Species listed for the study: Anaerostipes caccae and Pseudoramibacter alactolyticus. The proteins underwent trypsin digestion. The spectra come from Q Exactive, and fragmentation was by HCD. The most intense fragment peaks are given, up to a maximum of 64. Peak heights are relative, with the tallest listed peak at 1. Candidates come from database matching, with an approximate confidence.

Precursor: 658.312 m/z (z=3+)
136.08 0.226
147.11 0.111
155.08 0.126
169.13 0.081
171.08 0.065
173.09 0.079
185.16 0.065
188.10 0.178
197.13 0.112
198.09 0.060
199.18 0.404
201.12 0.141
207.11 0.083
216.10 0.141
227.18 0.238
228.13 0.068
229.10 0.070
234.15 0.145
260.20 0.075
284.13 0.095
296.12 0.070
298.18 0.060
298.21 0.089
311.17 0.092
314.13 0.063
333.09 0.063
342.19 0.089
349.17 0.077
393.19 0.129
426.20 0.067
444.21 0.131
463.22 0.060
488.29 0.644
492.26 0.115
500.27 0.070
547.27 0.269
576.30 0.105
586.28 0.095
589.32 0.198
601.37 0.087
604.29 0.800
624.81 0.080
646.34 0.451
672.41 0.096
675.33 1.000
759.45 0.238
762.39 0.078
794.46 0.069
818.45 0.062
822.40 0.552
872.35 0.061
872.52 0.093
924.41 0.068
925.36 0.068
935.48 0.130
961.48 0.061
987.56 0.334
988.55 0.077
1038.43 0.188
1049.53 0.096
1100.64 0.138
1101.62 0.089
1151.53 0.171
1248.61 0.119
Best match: LLAYDGC(cam)MNLFAGPTDSK
Confidence in the match: 99%
Intensity explained: 51% | Protein: GroES-like protein (ANACAC_00867, B0MBE0) | Residues: 287-304 | Taxon: Anaerostipes caccae | Order not fixed by the main ion series: Y4-D5, G6-M8, P14-T15
Ions assigned:
- 136.08: Y immonium
- 147.11: y1
- 155.08: internal-GP
- 199.18: a2
- 227.18: b2
- 228.13: internal-NL
- 234.15: y2
- 296.12: internal-PTD-H2O
- 298.21: b3
- 314.13: internal-PTD
- 333.09: internal-DGC(cam)
- 349.17: y3
- 463.22: internal-LAYD
- 547.27: y5
- 576.30: b5
- 586.28: y6-H2O
- 604.29: y6
- 675.33: y7
- 822.40: y8
- 924.41: b8
- 935.48: y9
- 1038.43: b9
- 1049.53: y10
- 1151.53: b10